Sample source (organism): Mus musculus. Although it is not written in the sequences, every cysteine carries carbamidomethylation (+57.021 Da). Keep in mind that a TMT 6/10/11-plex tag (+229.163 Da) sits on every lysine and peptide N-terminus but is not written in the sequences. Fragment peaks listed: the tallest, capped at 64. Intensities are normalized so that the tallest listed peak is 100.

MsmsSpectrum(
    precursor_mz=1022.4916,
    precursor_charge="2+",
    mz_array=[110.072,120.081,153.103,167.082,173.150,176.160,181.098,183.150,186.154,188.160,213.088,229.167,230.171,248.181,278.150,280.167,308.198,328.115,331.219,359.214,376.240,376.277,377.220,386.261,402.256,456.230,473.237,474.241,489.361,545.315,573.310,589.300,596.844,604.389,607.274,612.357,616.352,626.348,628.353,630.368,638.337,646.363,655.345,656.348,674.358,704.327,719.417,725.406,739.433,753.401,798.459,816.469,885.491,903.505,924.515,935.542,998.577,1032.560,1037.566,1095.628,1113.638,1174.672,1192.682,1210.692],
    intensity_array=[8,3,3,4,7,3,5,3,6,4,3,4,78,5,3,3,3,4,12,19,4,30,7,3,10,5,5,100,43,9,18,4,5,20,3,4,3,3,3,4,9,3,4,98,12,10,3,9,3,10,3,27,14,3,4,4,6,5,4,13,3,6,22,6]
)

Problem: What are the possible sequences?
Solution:
1. EDVT[Phospho]PPLS[Phospho]PDDLK (prob. 0.99)

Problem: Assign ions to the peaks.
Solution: 376.277 y1, 489.361 y2, 604.389 y3, 719.417 y4, 816.469 y5, 359.214 b1, 474.241 b2, 573.310 b3, 798.459 y5-H2O, 885.491 y6-H3PO4, 998.577 y7-H3PO4, 1095.628 y8-H3PO4, 1192.682 y9-H3PO4, 596.844 y9-H3PO4 2+, 456.230 b2-H2O, 656.348 b4-H3PO4, 753.401 b5-H3PO4, 331.219 a1, 545.315 a3, 213.088 int. PD, 308.198 int. PPL, 328.115 int. PDD, 230.171 tag ion

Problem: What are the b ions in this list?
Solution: b1, b2 and b3.

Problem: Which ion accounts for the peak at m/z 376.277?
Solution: The annotation at m/z 376.277 is y1, which stands for the last residue (K), charge 1+.

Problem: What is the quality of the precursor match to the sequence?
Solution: The expected m/z is 1022.4883, making the error +3.2 ppm.